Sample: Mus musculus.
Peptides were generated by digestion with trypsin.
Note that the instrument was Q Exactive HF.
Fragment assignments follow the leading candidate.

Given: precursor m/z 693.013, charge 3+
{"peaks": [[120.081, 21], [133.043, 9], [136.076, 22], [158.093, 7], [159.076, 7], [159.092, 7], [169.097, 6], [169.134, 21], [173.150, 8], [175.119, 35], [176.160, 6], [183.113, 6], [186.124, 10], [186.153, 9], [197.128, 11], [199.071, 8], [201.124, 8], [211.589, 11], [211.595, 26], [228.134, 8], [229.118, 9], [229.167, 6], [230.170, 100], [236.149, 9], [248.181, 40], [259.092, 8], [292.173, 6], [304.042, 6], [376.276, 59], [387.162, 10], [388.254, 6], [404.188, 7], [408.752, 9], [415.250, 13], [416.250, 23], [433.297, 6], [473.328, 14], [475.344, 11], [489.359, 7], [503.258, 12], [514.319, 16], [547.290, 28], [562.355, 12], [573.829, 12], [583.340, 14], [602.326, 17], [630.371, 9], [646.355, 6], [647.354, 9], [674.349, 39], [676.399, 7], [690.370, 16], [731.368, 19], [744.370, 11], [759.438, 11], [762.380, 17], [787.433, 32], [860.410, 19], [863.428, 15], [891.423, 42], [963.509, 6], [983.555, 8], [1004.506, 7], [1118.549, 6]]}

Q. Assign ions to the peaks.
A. 175.119 [y1 +R], 404.188 [y3 +ND], 503.258 [y4 +V], 602.326 [y5 +V], 731.368 [y6 +E], 860.410 [y7 +E], 416.250 [b1 +(tmt)-W], 547.290 [b2 +M], 762.380 [b4 +QS], 891.423 [b5 +E], 1004.506 [b6 +L], 1118.549 [b7 +N], 158.093 [y1-NH3], 387.162 [y3-NH3], 744.370 [b4-H2O], 388.254 [a1], 647.354 [a3], 863.428 [a5], 159.092 [W immonium], 230.170 [intact tag]

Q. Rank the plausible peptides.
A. (tmt)-WMQSELNVEEVVNDR
Confidence: 99%

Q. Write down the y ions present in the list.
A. y1, y3, y4, y5, y6 and y7.

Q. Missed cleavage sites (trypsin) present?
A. Zero missed sites.

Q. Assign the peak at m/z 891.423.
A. The peak at m/z 891.423 is b5: the first 5 residues (WMQSE), charge 1+.